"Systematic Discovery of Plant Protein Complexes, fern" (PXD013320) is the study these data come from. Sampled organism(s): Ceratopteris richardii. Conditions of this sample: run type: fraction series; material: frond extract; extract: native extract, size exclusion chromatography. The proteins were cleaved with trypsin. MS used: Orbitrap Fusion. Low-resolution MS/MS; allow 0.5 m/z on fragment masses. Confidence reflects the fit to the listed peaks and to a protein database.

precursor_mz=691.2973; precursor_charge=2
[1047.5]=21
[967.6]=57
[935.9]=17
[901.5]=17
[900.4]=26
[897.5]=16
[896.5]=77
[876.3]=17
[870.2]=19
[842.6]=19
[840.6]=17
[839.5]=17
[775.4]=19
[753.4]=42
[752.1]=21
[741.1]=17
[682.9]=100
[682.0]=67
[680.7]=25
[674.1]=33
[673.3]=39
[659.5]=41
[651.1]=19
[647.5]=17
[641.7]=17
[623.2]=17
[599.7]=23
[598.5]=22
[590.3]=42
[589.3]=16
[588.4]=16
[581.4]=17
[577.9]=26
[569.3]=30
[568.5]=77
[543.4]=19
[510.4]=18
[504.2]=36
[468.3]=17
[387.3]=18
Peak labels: y4 590.3, y5 753.4, y6 900.4, y7 1047.5, y8^2 581.4, b6-NH3 775.4, parent-H2O^2 682.0, y6+i 901.5
Best match: YGNM(ox)FYWQEK
Assignment confidence: 0.99
Lower-ranked matches: none close
Modified residues: oxidation on M4
Theoretical neutral mass: 1380.5809 Da
Error: -0.6 ppm
Bonds covered: 5 of 9
From protein: TPM domain-containing protein (KP509_33G026500, A0A8T2QN19)
Protein positions: 243-252
Organism: Ceratopteris richardii